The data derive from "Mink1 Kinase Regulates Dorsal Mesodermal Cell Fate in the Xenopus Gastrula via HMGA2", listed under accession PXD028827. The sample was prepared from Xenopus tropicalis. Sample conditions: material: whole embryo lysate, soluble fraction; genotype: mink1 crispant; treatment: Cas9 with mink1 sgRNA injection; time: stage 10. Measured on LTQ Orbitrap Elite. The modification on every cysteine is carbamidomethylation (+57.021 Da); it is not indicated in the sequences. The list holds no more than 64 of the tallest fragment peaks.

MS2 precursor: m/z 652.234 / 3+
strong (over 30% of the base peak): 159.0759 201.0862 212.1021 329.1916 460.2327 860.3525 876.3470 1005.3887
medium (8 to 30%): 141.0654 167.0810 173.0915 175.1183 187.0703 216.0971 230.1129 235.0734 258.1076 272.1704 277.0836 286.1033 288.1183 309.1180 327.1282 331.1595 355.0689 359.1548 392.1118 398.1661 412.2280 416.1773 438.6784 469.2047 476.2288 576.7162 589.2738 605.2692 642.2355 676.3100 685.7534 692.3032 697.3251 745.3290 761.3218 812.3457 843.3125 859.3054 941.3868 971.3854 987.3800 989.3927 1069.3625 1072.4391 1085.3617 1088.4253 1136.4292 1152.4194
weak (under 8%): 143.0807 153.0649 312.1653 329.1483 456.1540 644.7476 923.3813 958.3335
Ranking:
  ASAEGASM(ox)M(ox)EDS(ph)SEMGPR 0.50
  ASAEGASMM(ox)EDS(ph)SEM(ox)GPR 0.25
  ASAEGASM(ox)MEDS(ph)SEM(ox)GPR 0.25
Same sequence; the site is what is uncertain.
Precursor neutral mass: 1953.680 Da
Peaks accounted for, assuming the first: 175.1183 [y1+]; 272.1704 [y2+]; 329.1916 [y3+]; 460.2327 [y4+]; 589.2738 [y5+]; 676.3100 [y6+]; 843.3125 [y7+]; 958.3335 [y8+]; 159.0759 [b2+]; 230.1129 [b3+]; 359.1548 [b4+]; 416.1773 [b5+]; 312.1653 [y3-NH3+]; 745.3290 [y7-H3PO4+]; 860.3525 [y8-H3PO4+]; 989.3927 [y9-H3PO4+]; 1069.3625 [y9-H2O+]; 1136.4292 [y10-H3PO4+]; 642.2355 [y11-H3PO4++]; 685.7534 [y12-H3PO4++]; 141.0654 [b2-H2O+]; 212.1021 [b3-H2O+]; 398.1661 [b5-H2O+]; 469.2047 [b6-H2O+]; 331.1595 [a4+]; 173.0915 [internal AE-CO]; 187.0703 [internal EG]; 201.0862 [internal AE]; 216.0971 [internal GAS]; 235.0734 [internal SM(ox)]; 258.1076 [internal AEG]; 277.0836 [internal M(ox)E]; 288.1183 [internal SAE]; 329.1483 [internal AEGA]; 392.1118 [internal M(ox)ED]